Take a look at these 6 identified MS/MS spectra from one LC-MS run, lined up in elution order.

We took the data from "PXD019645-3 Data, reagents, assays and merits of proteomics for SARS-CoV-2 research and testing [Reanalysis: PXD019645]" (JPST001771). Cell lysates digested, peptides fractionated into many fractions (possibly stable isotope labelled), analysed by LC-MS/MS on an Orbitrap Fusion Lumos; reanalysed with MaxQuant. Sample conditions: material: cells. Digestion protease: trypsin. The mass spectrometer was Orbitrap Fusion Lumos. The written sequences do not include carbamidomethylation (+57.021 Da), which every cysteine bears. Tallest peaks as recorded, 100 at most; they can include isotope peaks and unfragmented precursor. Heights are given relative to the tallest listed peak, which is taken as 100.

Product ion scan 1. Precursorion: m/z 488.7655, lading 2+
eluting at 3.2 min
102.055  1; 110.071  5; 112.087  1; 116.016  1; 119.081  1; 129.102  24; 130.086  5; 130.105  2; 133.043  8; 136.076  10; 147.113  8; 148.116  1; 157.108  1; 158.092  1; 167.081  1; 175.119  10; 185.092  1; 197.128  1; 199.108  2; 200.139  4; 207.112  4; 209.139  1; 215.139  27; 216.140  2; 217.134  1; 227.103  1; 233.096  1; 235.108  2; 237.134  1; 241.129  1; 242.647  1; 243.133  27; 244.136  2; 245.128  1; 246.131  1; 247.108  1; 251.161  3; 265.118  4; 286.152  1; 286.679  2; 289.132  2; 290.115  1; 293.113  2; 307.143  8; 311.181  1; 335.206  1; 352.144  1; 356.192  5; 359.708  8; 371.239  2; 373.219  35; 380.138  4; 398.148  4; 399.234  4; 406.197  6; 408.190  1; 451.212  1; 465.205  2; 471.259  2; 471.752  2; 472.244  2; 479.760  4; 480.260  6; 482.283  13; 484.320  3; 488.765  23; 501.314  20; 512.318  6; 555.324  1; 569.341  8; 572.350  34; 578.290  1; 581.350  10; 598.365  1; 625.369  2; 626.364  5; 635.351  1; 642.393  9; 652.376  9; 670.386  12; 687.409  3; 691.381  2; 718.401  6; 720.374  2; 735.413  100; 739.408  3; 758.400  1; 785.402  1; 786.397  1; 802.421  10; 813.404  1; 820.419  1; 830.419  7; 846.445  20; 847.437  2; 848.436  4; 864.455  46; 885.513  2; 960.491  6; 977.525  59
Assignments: 129.102 -> y(1)-H2O, 488.765 -> prec++, 670.386 -> b(6), 802.421 -> a(7), 652.376 -> b(6)-H2O, 642.393 -> a(6), 133.043 -> imm C(cam), 569.341 -> b(5), 307.143 -> y(2), 147.113 -> y(1), 830.419 -> b(7), 512.318 -> b(4), 130.086 -> y(1)-NH3, 399.234 -> b(3), 479.760 -> prec-H2O++, 484.320 -> a(4), 289.132 -> y(2)-H2O, 371.239 -> a(3), 130.105 -> y(1)-H2O M+1, 691.381 -> y(6), 286.152 -> b(2), 290.115 -> y(2)-NH3, 578.290 -> y(5), 102.055 -> imm E, 408.190 -> y(3), 112.087 -> imm R-NH3, 148.116 -> y(1) M+1, 820.419 -> y(7)
Ranking:
  REILGTCK [0.90]
Chemical formula: C40H73N13O13S
Calculated monoisotopic mass: 975.5172 Da
Precursor error: -0.7 ppm

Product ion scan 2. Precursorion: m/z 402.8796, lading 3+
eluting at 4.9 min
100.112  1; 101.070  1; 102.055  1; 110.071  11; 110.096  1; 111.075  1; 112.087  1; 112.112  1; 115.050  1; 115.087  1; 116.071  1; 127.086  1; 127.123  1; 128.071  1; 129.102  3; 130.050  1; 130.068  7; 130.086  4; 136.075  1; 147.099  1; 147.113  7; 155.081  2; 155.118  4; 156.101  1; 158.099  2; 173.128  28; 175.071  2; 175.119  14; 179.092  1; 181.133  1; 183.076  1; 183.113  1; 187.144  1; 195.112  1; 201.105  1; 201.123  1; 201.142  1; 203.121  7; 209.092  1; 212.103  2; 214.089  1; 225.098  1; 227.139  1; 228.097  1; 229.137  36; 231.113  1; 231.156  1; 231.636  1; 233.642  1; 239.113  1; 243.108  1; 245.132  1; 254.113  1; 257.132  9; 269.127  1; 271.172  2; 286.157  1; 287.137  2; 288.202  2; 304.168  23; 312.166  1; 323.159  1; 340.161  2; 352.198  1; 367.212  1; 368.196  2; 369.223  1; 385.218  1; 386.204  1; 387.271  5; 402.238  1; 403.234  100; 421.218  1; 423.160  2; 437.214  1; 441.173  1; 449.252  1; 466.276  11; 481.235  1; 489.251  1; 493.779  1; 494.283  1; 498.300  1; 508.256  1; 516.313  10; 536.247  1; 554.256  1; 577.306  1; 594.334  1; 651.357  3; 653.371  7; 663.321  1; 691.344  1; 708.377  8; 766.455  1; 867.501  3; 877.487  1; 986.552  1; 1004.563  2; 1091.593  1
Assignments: 175.119 -> y(1), 110.071 -> imm H, 516.313 -> y(4), 653.371 -> y(5), 387.271 -> y(3), 867.501 -> y(7), 288.202 -> y(2), 1004.563 -> y(8), 271.172 -> y(2)-NH3, 423.160 -> b(4)-H2O, 175.071 -> a(2), 766.455 -> y(6), 986.552 -> y(8)-H2O, 352.198 -> HTL internal, 441.173 -> b(4), 498.300 -> y(4)-H2O, 1091.593 -> y(9), 102.055 -> imm E, 536.247 -> b(5)-H2O, 111.075 -> imm H M+1, 112.087 -> imm R-NH3, 554.256 -> b(5), 493.779 -> y(8)-H2O++
Ranking:
  DSHTLHEVLR [0.99]
Chemical formula: C51H83N17O17
Calculated monoisotopic mass: 1205.6153 Da
Precursor error: +1.4 ppm

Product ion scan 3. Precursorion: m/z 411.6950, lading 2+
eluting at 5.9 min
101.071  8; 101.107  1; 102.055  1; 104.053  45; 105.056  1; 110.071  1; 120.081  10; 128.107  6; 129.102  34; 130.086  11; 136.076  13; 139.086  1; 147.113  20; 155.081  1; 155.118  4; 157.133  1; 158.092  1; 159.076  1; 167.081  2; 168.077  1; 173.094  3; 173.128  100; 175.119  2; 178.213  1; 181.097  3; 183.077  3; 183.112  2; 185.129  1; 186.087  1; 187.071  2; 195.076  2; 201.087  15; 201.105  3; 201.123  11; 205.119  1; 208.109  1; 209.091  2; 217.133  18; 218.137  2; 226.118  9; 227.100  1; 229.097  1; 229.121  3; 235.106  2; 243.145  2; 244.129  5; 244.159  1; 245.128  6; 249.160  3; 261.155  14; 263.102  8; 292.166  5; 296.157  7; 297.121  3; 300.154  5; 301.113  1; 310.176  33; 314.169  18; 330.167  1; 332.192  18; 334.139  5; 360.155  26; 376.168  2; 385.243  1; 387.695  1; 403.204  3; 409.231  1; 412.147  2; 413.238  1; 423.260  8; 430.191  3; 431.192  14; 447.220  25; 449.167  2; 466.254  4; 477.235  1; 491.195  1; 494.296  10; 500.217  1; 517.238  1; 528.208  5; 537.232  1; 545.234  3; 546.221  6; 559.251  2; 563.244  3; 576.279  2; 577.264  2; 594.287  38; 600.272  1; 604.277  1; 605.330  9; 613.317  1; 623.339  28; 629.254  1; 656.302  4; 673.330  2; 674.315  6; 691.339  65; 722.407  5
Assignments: 691.339 -> y(6), 104.053 -> imm M, 594.287 -> y(5), 129.102 -> y(1)-H2O, 360.155 -> PFD internal, 447.220 -> y(4), 147.113 -> y(1), 332.192 -> y(3), 261.155 -> y(2), 431.192 -> PFDA internal, 130.086 -> y(1)-NH3, 120.081 -> imm F, 674.315 -> y(6)-NH3, 244.129 -> y(2)-NH3, 334.139 -> FDA internal, 545.234 -> PFDAN internal, 430.191 -> y(4)-NH3, 201.105 -> a(2), 577.264 -> y(5)-NH3, 376.168 -> b(3), 673.330 -> y(6)-H2O, 576.279 -> y(5)-H2O, 243.145 -> y(2)-H2O, 301.113 -> DAN internal, 101.107 -> imm K, 491.195 -> b(4), 105.056 -> imm M M+1
Ranking:
  MPFDANK [0.99]
Chemical formula: C36H55N9O11S
Calculated monoisotopic mass: 821.3742 Da
Precursor error: +1.5 ppm

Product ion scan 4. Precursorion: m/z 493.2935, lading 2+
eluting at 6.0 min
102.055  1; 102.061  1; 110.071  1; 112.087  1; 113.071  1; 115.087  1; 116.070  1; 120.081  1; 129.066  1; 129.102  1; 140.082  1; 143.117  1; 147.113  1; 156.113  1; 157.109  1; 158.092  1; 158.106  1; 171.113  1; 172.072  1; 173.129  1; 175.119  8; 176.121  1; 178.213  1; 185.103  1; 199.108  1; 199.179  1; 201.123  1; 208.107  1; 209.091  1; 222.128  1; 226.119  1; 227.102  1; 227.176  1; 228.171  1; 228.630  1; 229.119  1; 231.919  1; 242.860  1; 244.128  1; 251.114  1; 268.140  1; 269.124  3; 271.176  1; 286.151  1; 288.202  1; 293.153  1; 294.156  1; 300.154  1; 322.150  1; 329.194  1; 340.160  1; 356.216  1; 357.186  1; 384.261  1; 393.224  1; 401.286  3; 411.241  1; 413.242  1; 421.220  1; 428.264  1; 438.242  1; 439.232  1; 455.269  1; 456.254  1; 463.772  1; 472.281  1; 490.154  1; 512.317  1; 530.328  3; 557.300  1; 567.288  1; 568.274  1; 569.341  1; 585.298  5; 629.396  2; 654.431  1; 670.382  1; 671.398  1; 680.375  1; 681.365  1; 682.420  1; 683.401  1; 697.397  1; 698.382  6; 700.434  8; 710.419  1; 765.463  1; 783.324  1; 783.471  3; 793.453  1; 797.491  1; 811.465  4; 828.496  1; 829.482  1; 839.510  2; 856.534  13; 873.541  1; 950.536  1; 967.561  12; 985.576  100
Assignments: 985.576 -> prec, 856.534 -> y(7), 700.434 -> y(6), 175.119 -> y(1), 698.382 -> b(6), 585.298 -> b(5), 811.465 -> b(7), 530.328 -> y(4), 401.286 -> y(3), 783.471 -> a(7), 269.124 -> b(2)-NH3, 839.510 -> y(7)-NH3, 629.396 -> y(5), 158.092 -> y(1)-NH3, 286.151 -> b(2), 271.176 -> y(2)-NH3, 288.202 -> y(2), 557.300 -> a(5), 340.160 -> b(3)-NH3, 456.254 -> b(4), 793.453 -> b(7)-H2O, 112.087 -> imm R-NH3, 680.375 -> b(6)-H2O, 102.055 -> a(1), 439.232 -> b(4)-NH3, 682.420 -> y(6)-H2O, 384.261 -> y(3)-NH3, 512.317 -> y(4)-H2O, 567.288 -> b(5)-H2O, 176.121 -> y(1) M+1, 568.274 -> b(5)-NH3, 357.186 -> b(3), 293.153 -> b(5)++, 300.154 -> AVE internal, 268.140 -> b(2)-H2O, 157.109 -> y(1)-H2O, 683.401 -> y(6)-NH3, 329.194 -> a(3), 428.264 -> a(4), 413.242 -> AVEL internal, 438.242 -> b(4)-H2O, 356.216 -> ELL internal, 228.630 -> b(4)++
Ranking:
  ERAVELLR [0.99]
Chemical formula: C42H76N14O13
Calculated monoisotopic mass: 984.5716 Da
Precursor error: +0.8 ppm

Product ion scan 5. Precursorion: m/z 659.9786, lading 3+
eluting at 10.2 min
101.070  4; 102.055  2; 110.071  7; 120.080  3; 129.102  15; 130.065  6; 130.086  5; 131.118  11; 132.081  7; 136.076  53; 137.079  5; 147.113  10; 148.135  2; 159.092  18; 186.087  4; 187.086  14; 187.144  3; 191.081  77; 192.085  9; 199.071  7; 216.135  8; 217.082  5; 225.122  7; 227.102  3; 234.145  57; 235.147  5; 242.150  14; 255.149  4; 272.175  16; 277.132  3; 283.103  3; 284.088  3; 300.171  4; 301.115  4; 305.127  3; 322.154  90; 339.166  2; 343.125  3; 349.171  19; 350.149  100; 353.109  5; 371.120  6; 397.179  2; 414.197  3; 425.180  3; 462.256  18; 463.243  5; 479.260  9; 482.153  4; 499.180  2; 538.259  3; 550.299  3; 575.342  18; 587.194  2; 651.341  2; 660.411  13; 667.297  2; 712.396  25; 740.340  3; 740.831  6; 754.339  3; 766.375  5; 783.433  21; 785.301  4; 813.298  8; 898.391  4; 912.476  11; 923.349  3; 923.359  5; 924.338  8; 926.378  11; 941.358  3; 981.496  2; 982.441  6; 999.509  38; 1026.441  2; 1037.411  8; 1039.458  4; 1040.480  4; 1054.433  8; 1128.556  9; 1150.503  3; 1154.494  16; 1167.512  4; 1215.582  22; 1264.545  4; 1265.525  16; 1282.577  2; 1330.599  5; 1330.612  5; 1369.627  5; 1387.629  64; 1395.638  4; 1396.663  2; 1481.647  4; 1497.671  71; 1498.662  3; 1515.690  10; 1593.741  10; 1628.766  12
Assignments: 350.149 -> b(2), 322.154 -> a(2), 1497.671 -> y(14)-H2O, 1387.629 -> y(13), 234.145 -> y(2), 136.076 -> imm Y, 999.509 -> y(9), 712.396 -> y(6), 1215.582 -> y(11), 783.433 -> y(7), 349.171 -> y(3), 575.342 -> y(5), 159.092 -> imm W, 462.256 -> y(4), 272.175 -> WI-CO internal, 129.102 -> y(1)-H2O, 242.150 -> IQ internal, 1628.766 -> y(15), 912.476 -> y(8), 147.113 -> y(1), 1515.690 -> y(14), 1128.556 -> y(10), 479.260 -> HLLD internal, 216.135 -> y(2)-H2O, 199.071 -> SE-H2O internal, 110.071 -> imm H, 130.086 -> y(1)-NH3, 1369.627 -> y(13)-H2O, 1330.612 -> y(12), 235.147 -> y(2) M+1, 137.079 -> imm Y M+1, 217.082 -> SE internal, 101.070 -> imm Q, 300.171 -> WI internal, 301.115 -> QGD internal, 186.087 -> QG internal, 425.180 -> SEAH internal, 414.197 -> IQGD internal, 1498.662 -> y(14)-H2O M+1, 981.496 -> y(9)-H2O, 102.055 -> imm E
Ranking:
  YWIQGDSESEAHLLDSK [0.99]
Chemical formula: C87H128N22O31
Calculated monoisotopic mass: 1976.9116 Da
Precursor error: +1.2 ppm

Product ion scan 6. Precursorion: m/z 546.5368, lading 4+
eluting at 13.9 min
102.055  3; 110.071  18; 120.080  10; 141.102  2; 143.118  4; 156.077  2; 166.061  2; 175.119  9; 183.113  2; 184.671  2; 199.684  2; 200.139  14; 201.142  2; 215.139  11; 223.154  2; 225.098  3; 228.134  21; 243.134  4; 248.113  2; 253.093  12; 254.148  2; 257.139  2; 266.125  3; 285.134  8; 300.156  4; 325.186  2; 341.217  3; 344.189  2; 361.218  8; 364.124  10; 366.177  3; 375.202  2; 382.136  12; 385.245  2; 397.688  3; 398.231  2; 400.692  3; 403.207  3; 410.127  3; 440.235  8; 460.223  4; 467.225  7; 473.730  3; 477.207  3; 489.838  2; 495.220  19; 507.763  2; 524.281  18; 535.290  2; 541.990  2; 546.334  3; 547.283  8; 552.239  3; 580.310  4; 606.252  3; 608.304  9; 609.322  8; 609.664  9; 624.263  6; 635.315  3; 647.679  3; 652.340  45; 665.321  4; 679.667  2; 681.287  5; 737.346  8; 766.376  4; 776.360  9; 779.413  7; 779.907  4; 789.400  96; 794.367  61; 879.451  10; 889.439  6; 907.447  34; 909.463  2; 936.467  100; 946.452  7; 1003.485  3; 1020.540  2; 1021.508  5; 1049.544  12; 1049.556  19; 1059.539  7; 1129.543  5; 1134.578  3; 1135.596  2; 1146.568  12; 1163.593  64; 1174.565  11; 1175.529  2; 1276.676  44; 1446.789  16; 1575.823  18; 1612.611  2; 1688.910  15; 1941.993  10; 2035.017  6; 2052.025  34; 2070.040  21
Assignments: 936.467 -> y(7), 789.400 -> y(6), 1163.593 -> y(9), 794.367 -> b(7), 652.340 -> y(5), 1276.676 -> y(10), 907.447 -> b(8), 2052.025 -> y(17)-H2O, 228.134 -> IN internal, 2070.040 -> y(17), 495.220 -> b(4), 1049.556 -> y(8), 524.281 -> y(4), 1575.823 -> y(13), 110.071 -> imm H, 1446.789 -> y(12), 1688.910 -> y(14), 200.139 -> IN-CO internal, 253.093 -> DH internal, 382.136 -> EDH internal, 1146.568 -> y(9)-NH3, 215.139 -> a(2), 364.124 -> EDH-H2O internal, 879.451 -> a(8), 120.080 -> imm F, 776.360 -> b(7)-H2O, 608.304 -> b(5), 175.119 -> y(1), 285.134 -> FH internal, 609.322 -> y(15)+++, 361.218 -> y(3), 737.346 -> b(6), 779.413 -> y(13)-H2O++, 467.225 -> a(4), 889.439 -> b(8)-H2O, 243.134 -> b(2), 766.376 -> a(7), 300.156 -> LEG internal, 580.310 -> a(5), 460.223 -> y(7)-NH3++, 366.177 -> DHL internal, 1134.578 -> b(10), 341.217 -> IIN internal, 635.315 -> y(5)-NH3, 266.125 -> HQ internal, 225.098 -> DH-CO internal, 477.207 -> b(4)-H2O, 397.688 -> b(7)++, 102.055 -> imm E, 257.139 -> FH-CO internal, 375.202 -> NIF internal, 1020.540 -> b(9), 201.142 -> IN-CO internal M+1, 248.113 -> b(4)++, 344.189 -> y(3)-NH3
Ranking:
  LEDHLEGIINIFHQYSVR [0.99]
Chemical formula: C99H151N27O29
Calculated monoisotopic mass: 2182.1171 Da
Precursor error: +0.5 ppm